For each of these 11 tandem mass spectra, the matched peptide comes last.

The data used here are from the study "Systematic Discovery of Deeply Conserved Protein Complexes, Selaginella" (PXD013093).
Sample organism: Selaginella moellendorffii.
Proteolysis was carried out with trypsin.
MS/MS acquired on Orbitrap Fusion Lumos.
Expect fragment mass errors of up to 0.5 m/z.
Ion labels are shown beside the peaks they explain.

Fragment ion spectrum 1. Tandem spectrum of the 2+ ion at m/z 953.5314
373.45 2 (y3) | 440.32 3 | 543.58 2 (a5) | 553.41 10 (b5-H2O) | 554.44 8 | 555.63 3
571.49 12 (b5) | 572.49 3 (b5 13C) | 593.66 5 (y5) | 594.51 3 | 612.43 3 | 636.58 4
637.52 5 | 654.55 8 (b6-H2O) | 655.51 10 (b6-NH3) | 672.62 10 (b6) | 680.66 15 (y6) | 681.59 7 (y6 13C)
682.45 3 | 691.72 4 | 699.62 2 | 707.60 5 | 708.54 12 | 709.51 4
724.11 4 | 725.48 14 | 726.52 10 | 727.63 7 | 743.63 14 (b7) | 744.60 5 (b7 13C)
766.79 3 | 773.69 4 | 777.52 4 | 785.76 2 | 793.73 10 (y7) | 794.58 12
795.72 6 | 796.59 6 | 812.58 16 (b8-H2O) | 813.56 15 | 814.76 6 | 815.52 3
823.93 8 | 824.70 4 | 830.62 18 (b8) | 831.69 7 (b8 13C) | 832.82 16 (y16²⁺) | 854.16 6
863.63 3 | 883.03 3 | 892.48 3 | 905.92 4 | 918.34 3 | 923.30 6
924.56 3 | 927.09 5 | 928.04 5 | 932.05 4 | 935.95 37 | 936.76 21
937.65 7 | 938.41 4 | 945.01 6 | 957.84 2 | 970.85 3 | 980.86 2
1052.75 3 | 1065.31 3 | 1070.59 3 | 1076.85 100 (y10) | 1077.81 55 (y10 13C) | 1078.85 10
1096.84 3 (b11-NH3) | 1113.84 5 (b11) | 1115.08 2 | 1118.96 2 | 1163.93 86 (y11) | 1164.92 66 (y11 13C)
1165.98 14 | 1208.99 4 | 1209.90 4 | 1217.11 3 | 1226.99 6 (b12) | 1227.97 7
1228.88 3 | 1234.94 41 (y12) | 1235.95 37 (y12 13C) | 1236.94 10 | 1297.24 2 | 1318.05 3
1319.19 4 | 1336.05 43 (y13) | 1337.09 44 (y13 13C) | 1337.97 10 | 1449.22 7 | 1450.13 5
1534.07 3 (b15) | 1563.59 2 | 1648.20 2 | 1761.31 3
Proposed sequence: EITNLTASPSVISGYLLK (prob. 0.99)
Mods: none
Intensity explained: 62%

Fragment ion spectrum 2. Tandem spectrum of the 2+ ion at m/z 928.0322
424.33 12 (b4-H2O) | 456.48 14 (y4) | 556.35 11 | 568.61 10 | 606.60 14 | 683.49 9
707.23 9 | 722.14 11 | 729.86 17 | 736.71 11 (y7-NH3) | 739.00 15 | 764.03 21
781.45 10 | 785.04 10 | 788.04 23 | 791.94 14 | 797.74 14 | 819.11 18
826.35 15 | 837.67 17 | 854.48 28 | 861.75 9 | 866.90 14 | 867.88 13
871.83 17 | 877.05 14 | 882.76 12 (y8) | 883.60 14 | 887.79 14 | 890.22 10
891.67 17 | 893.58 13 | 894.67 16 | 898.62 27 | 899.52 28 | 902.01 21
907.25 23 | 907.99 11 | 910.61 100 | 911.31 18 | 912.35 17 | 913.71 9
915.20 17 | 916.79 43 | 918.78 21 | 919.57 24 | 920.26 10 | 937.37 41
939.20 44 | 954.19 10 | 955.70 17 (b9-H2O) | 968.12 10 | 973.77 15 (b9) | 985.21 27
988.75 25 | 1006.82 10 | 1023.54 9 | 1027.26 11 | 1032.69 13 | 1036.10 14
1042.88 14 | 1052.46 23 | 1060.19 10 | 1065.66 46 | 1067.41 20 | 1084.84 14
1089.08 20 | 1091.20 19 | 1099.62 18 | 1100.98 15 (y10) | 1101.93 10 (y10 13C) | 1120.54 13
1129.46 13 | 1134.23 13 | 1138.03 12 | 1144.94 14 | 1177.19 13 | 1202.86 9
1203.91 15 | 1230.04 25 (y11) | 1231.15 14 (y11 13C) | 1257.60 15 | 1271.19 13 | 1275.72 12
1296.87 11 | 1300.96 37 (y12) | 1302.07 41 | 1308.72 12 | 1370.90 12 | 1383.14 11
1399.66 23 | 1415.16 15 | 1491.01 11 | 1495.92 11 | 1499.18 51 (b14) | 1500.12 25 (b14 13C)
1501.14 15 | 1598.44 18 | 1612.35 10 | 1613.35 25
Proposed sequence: EQLAIAEFAEALLVIPK (prob. 0.98)
Mods: none
Intensity explained: 14%

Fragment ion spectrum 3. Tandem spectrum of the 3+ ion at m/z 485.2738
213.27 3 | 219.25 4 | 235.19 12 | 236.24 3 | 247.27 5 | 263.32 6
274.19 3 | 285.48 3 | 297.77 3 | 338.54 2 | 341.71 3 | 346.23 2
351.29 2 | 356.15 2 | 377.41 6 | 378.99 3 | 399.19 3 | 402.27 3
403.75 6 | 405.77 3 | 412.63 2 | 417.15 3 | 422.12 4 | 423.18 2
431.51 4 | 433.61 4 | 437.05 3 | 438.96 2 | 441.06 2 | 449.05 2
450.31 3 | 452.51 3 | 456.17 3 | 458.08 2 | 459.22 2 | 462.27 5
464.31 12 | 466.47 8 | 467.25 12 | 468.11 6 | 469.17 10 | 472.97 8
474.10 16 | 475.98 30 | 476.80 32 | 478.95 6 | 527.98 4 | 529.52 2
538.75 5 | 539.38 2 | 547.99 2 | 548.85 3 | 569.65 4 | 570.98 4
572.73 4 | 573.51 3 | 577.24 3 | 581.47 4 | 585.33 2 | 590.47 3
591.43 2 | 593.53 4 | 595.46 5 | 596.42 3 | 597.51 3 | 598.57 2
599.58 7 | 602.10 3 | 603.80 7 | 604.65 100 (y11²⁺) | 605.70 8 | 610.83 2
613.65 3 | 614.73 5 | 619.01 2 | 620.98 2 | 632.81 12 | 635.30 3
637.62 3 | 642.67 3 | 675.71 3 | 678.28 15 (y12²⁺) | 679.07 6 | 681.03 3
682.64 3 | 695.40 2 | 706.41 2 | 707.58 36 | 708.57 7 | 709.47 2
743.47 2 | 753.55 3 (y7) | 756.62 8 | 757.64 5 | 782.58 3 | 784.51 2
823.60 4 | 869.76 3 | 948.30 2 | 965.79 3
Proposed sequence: VFIEPDLATAHIK (prob. 0.90)
Mods: none
Intensity explained: 20%

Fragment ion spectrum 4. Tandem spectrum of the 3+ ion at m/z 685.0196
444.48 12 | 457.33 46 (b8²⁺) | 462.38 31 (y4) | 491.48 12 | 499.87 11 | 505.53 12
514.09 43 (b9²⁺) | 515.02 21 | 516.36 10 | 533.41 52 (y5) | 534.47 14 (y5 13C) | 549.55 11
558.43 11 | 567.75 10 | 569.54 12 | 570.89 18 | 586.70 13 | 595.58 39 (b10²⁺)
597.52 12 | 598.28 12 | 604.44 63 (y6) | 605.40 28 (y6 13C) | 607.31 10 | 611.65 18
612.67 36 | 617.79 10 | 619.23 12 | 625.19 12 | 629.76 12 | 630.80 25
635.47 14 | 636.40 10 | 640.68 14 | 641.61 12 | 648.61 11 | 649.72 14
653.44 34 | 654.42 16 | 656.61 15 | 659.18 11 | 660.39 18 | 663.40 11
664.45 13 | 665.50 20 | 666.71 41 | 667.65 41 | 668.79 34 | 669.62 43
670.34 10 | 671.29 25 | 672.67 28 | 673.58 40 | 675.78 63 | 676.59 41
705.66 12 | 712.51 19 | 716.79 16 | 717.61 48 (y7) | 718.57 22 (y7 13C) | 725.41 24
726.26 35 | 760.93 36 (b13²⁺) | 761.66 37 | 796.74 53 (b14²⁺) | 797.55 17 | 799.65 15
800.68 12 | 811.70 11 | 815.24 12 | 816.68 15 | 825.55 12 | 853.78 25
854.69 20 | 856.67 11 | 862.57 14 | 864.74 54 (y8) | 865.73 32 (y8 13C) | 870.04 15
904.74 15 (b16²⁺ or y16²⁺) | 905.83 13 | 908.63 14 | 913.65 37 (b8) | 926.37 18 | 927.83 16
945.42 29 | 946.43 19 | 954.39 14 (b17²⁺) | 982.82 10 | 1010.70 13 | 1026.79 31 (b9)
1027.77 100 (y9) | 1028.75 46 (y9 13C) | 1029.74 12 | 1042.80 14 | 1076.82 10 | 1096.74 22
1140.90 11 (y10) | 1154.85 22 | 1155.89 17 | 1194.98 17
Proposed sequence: NMKPEQNAIYFIAADTVK (prob. 0.99)
Mods: none
Intensity explained: 36%

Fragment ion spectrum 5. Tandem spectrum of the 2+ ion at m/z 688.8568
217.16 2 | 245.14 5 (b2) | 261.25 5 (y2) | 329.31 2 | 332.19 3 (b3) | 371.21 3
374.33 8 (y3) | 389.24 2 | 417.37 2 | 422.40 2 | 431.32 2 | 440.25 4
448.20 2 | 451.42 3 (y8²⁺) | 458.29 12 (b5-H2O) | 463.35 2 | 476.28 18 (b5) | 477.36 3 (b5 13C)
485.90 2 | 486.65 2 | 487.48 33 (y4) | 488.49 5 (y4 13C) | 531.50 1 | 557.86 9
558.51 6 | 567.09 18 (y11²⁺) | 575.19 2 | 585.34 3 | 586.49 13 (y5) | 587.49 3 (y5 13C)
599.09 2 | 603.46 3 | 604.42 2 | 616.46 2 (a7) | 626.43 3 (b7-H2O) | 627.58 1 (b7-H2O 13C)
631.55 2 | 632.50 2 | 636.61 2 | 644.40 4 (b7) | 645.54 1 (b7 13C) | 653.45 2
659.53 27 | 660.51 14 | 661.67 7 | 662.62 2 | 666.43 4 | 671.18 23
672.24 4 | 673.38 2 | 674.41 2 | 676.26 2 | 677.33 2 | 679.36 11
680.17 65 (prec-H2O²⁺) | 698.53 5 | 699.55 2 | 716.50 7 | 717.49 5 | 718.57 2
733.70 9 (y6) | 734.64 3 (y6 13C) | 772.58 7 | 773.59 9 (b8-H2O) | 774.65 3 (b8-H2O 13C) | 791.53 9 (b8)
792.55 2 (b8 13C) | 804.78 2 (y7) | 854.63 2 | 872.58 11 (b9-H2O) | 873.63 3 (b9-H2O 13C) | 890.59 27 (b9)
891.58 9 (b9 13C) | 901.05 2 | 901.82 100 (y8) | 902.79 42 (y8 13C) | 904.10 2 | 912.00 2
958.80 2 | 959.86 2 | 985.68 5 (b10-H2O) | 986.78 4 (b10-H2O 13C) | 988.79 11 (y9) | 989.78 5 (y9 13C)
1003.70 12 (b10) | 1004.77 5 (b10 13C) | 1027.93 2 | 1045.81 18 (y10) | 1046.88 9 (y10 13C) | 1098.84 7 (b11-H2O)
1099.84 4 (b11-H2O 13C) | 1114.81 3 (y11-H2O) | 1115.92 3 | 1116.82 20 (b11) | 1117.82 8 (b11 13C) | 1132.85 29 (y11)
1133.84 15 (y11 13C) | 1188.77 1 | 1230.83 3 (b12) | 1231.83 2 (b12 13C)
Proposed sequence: DESGSPAFVLINK (prob. 0.99)
Mods: none
Intensity explained: 74%

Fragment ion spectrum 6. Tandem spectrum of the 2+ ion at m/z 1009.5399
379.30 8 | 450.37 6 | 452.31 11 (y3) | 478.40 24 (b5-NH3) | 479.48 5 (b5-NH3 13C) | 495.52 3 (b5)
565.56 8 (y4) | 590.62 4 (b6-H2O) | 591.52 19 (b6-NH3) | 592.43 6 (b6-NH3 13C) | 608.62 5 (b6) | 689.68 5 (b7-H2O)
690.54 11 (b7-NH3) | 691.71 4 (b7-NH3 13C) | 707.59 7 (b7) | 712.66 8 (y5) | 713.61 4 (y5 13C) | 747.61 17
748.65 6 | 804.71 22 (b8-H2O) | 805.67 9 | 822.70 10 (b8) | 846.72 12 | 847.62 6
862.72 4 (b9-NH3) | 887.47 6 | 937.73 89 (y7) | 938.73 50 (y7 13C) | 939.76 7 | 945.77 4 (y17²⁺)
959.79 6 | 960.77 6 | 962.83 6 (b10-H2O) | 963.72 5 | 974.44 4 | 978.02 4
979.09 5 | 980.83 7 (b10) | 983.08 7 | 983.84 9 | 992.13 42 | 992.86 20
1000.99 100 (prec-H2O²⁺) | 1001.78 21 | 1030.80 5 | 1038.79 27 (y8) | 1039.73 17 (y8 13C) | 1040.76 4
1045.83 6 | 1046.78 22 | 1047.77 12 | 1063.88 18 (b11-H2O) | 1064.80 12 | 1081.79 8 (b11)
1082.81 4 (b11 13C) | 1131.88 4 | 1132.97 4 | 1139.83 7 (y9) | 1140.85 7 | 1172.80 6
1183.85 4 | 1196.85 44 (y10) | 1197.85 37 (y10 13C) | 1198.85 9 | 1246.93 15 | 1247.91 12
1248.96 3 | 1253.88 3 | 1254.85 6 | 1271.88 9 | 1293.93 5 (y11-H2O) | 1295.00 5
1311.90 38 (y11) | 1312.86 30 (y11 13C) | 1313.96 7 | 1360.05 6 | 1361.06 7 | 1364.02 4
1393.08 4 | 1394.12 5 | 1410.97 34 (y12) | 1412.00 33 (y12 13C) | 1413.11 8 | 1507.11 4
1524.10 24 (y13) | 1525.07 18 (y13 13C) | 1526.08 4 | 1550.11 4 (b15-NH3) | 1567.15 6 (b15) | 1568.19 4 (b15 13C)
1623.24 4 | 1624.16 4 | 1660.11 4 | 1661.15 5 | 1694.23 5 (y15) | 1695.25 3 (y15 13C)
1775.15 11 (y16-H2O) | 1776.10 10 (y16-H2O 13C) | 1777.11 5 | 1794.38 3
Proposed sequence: QPVAVIVDGTTPQFINYR (prob. 0.99)
Mods: none
Intensity explained: 65%

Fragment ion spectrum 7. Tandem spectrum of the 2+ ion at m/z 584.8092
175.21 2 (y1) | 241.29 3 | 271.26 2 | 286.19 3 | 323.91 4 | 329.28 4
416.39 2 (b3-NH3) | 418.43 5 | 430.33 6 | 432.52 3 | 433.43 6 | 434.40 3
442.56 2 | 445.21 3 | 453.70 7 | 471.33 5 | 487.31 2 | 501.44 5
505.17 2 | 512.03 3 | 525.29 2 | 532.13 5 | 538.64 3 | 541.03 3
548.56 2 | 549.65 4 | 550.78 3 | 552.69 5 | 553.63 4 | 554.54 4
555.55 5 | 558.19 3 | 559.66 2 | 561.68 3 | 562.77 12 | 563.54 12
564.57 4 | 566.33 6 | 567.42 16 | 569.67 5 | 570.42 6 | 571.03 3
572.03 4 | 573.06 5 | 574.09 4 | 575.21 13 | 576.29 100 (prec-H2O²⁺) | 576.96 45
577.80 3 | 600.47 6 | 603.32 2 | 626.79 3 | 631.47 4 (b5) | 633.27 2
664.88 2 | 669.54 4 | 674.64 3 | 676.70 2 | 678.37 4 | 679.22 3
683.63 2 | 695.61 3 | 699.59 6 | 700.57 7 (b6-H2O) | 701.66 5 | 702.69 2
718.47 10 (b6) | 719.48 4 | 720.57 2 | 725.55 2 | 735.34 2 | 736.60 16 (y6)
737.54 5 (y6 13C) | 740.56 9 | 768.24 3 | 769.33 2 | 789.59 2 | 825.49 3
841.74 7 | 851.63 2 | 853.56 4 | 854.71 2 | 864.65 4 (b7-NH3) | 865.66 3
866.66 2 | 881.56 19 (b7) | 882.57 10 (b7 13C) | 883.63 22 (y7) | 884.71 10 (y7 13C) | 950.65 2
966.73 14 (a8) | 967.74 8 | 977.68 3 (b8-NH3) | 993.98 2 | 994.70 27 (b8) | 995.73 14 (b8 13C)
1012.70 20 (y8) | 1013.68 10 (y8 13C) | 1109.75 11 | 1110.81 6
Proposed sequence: REFPTSYIR (prob. 0.99)
Mods: none
Intensity explained: 44%

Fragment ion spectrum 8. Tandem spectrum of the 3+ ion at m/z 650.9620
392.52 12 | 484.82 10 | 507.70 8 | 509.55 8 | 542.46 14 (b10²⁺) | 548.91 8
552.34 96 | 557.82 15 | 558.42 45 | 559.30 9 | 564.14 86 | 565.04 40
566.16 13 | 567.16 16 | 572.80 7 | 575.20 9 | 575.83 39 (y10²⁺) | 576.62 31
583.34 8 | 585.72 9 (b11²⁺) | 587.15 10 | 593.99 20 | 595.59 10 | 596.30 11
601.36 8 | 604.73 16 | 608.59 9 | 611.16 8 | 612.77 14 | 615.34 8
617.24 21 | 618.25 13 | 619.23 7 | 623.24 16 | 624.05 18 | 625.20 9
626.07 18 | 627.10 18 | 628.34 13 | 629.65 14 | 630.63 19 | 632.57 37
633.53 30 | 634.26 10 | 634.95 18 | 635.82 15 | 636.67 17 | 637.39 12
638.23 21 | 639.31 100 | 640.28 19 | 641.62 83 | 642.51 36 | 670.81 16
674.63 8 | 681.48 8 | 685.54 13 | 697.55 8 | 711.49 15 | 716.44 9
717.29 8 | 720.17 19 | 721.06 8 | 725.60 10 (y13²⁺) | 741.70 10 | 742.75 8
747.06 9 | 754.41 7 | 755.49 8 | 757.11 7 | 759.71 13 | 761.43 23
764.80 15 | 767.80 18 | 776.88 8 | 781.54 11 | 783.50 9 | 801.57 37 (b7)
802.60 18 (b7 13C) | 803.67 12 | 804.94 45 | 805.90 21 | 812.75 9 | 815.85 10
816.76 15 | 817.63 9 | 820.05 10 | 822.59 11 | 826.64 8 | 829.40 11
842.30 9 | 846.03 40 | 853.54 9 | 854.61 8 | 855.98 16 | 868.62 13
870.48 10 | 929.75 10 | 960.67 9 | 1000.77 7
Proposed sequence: YHSNPTTPNASTDFGWR (prob. 0.90)
Mods: none
Intensity explained: 7%

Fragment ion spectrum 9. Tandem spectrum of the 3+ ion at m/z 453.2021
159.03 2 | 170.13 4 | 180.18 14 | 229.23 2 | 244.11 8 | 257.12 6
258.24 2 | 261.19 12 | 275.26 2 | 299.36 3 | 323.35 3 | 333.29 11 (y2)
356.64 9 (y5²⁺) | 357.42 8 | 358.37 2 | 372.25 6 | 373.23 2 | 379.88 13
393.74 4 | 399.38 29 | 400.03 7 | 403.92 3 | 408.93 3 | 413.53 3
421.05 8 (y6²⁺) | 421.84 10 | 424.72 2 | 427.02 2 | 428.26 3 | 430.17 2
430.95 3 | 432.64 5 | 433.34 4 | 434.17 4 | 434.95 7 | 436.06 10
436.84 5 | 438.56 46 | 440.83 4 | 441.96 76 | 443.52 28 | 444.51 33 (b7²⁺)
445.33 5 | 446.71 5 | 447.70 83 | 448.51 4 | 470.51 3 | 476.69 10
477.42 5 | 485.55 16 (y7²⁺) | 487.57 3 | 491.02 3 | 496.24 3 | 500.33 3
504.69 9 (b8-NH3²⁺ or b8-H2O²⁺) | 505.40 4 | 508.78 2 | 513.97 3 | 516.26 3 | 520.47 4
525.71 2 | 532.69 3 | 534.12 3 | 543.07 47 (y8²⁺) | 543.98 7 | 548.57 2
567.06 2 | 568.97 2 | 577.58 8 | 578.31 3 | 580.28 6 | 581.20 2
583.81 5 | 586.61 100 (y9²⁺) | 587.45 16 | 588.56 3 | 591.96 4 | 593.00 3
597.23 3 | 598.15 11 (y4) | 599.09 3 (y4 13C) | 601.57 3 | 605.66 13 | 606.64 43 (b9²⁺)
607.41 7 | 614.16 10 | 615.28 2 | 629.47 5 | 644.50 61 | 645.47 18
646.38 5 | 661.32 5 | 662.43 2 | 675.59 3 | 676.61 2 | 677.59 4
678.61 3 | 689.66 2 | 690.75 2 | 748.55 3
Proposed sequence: WSDQENQHWK (prob. 0.99)
Mods: none
Intensity explained: 29%

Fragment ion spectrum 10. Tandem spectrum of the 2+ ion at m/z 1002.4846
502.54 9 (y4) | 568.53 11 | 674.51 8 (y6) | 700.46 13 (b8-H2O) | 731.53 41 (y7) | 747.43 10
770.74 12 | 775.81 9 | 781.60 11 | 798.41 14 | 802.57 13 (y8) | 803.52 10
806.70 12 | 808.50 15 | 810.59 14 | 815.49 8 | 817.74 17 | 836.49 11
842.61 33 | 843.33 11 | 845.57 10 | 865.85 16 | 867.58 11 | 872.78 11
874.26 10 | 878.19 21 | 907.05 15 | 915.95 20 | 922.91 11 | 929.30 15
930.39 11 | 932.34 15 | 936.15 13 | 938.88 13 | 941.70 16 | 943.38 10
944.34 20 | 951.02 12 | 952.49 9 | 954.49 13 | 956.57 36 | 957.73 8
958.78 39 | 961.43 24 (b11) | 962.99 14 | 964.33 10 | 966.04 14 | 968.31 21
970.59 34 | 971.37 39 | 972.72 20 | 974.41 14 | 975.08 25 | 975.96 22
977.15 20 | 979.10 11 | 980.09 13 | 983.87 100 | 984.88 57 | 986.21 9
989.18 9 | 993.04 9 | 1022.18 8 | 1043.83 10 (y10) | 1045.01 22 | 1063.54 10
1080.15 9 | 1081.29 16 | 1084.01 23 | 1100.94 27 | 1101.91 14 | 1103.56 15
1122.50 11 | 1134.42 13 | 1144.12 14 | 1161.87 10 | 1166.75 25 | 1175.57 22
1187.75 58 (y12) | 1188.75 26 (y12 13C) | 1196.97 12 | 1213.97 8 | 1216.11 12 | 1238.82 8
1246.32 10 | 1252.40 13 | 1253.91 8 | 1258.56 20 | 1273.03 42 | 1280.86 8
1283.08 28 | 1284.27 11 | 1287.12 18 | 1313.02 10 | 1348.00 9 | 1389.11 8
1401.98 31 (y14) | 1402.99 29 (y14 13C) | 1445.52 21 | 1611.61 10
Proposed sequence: SSSANGVDVSGQLAGGDEVVR (prob. 0.99)
Mods: none
Intensity explained: 15%

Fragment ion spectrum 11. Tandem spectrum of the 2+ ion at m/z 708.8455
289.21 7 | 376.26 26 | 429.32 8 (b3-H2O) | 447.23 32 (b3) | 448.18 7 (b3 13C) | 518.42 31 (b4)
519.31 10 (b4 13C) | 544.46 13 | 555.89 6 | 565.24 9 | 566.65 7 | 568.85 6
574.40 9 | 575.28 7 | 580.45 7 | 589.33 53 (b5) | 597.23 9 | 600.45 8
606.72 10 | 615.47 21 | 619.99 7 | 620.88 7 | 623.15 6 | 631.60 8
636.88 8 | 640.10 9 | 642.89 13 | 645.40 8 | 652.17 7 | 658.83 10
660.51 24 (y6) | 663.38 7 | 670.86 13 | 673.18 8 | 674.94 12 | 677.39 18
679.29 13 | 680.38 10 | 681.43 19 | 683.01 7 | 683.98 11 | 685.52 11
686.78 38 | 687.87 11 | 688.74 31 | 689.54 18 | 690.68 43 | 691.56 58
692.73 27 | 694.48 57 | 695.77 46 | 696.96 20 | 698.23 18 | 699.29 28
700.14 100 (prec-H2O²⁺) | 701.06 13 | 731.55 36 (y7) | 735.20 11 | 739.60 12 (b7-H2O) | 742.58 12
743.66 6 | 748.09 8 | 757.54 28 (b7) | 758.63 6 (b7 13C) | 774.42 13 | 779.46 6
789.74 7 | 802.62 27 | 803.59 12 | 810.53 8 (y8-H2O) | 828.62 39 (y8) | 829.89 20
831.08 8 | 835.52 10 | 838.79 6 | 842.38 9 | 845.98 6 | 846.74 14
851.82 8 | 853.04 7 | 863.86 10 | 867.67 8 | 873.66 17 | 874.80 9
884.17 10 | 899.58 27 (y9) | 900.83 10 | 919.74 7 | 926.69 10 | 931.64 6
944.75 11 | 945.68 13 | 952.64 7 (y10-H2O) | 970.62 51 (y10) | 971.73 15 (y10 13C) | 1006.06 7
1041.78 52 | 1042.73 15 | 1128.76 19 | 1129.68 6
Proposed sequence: (+42.01)-M(+15.99)KEAAPAVSSPDR (prob. 0.90)
Mods: acetylation on the N-terminus and oxidation on M1
Intensity explained: 30%